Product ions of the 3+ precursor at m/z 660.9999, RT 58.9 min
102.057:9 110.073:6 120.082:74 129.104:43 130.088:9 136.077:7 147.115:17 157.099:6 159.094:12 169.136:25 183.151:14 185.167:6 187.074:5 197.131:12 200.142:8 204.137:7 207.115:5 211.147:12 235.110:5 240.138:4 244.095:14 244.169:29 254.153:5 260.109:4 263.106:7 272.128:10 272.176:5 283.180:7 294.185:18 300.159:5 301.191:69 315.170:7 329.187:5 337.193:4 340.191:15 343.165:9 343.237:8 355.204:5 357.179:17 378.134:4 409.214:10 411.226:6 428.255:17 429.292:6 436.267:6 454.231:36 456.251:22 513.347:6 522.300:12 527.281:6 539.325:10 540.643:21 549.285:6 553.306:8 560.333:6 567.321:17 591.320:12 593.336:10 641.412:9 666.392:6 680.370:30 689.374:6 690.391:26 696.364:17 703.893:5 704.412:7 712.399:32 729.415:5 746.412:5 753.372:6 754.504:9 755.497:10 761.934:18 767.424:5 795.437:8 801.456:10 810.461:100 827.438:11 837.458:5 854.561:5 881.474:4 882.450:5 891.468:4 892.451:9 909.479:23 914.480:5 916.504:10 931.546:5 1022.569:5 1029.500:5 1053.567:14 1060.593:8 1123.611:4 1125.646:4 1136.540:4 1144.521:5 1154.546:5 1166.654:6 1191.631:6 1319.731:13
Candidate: KADIYVFDDSFSALDFK (99%)
Chemical formula: C93H133N19O29 | Theoretical neutral mass: 1979.9517 Da | Mass error: +13.2 ppm | Source protein: ABC transporter ATP-binding protein (RAK27_01385, A0AAW9JX76) | Residues: 486-502 | Protein's organism: Carnobacterium maltaromaticum
Fragment matches: 147.115 is y1, 294.185 is y2, 409.214 is y3, 522.300 is y4, 593.336 is y5, 680.370 is y6, 827.438 is y7, 914.480 is y8, 1029.500 is y9, 1144.521 is y10, 200.142 is b2, 315.170 is b3, 428.255 is b4, 591.320 is b5, 690.391 is b6, 837.458 is b7, 1154.546 is b10, 129.104 is y1-18, 130.088 is y1-17, 411.226 is b4-17, 1136.540 is b10-18, 300.159 is internal ADI, 378.134 is internal FDD, 120.082 is immonium F, 136.077 is immonium Y
Probably co-isolated: VGNALPLENIPVGTVIHNIEMKPGK [z=4] - 157.099 is b2, 204.137 is y2, 301.191 is y3, 560.333 is y5, 689.374 is y6, 916.504 is y8, 1053.567 is y9, 1166.654 is y10

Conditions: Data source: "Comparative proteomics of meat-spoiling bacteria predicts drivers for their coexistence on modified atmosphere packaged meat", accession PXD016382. The proteins had been digested by trypsin. Data were collected with HCD fragmentation on Q Exactive HF-X.